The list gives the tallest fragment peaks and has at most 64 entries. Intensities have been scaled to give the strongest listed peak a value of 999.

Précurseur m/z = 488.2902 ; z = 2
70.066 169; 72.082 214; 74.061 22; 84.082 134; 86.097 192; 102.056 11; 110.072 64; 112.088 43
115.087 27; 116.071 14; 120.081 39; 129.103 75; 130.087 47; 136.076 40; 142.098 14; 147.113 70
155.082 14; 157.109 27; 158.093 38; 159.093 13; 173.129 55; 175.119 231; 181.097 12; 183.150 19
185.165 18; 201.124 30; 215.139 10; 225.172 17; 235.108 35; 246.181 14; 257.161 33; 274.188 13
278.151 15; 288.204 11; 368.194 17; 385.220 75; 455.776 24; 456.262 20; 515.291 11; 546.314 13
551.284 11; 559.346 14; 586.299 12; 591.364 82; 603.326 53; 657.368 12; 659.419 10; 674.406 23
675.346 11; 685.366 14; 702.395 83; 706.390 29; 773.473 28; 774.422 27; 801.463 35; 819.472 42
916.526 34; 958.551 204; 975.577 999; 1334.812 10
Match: RLDAFVVR
Estimated probability: 99%
Formula: C44H74N14O11 | Calculated monoisotopic mass: 974.5661 Da | Precursor error: -0.3 ppm | Explained intensity: 63% | Source protein: Orotate phosphoribosyltransferase (pyrE, A0ABY3Z2V2) | Taxon: Streptomyces rimosus
Assignments: 975.577: parent; 175.119: y1; 72.082: imm V; 86.097: imm L/I; 702.395: b6; 591.364: y5; 385.220: b3; 603.326: b5; 112.088: imm R-NH3; 819.472: y7; 120.081: imm F; 158.093: y1-NH3; 801.463: b7; 257.161: y2-NH3; 706.390: y6; 773.473: a7; 157.109: y1-H2O; 456.262: b4; 368.194: b3-NH3; 685.366: b6-NH3; 274.188: y2; 586.299: b5-NH3

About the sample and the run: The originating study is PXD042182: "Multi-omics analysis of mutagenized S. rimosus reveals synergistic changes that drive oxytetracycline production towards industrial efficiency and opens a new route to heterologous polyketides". The biological source of the sample is Streptomyces rimosus subsp. rimosus. Experimental condition: material: cells. Protein digestion was performed with trypsin. Acquired on Q Exactive HF. Peaks come from MaxQuant's processed lists, in which most multiply charged fragments are given as 1+.